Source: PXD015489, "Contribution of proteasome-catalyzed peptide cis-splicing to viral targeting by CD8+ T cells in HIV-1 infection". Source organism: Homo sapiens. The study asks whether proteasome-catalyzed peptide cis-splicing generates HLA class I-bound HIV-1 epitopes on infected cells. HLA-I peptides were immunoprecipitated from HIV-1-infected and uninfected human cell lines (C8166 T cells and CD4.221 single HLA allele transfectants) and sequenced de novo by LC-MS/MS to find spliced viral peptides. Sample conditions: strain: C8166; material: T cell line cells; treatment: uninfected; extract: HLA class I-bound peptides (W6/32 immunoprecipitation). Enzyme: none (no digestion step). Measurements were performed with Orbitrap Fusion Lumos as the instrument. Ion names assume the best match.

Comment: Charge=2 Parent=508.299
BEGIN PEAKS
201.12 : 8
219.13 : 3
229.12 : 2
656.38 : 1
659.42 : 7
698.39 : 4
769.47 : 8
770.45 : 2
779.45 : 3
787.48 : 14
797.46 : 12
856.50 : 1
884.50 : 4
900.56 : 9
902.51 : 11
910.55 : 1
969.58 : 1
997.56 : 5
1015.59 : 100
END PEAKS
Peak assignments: 219.13 -> y2; 659.42 -> y6; 787.48 -> y7; 900.56 -> y8; 229.12 -> b2; 698.39 -> b6; 797.46 -> b7; 884.50 -> b8; 769.47 -> y7-H2O; 770.45 -> y7-NH3; 779.45 -> b7-H2O; 201.12 -> a2; 856.50 -> a8; 1015.59 -> prec
Putative peptide: DLQGRKVSL 0.75 / LDQRGKVLS 0.25